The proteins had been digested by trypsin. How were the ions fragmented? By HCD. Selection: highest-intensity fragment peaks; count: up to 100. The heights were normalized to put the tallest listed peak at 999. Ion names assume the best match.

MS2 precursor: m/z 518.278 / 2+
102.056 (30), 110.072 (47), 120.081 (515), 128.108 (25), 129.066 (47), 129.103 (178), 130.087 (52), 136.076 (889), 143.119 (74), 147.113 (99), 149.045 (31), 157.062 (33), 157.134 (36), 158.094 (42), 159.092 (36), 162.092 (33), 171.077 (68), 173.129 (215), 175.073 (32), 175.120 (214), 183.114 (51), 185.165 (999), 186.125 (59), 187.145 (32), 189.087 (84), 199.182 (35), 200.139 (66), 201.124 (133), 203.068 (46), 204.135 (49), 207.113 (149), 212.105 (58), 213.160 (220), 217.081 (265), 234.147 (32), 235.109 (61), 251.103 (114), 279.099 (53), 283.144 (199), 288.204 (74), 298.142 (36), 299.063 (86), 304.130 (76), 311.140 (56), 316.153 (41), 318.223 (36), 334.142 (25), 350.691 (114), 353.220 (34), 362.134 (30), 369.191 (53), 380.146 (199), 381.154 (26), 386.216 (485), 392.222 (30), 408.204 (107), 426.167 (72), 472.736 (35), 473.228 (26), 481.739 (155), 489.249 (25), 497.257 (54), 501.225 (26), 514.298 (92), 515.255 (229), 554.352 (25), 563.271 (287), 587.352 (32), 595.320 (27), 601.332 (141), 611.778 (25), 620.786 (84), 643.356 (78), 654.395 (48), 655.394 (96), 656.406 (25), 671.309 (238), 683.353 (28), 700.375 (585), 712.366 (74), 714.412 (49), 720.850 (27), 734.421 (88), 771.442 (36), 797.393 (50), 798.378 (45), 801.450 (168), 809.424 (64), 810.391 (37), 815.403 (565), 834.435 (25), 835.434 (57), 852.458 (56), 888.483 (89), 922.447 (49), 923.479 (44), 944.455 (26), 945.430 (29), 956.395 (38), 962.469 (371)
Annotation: 175.120 [y1]; 288.204 [y2]; 514.298 [y4]; 601.332 [y5]; 714.412 [y6]; 801.450 [y7]; 888.483 [y8]; 235.109 [b2]; 158.094 [y1-NH3]; 392.222 [y7-H2O++]; 304.130 [b3-H2O]; 207.113 [a2]; 102.056 [imm(E)]; 120.081 [imm(F)]
Proposed peptide: FSSLSPELR 0.99
Formula: C46H74N12O15
Explained intensity: 15%
Precursor neutral mass: 1034.541 Da
Stretches of unproven order: P6-E7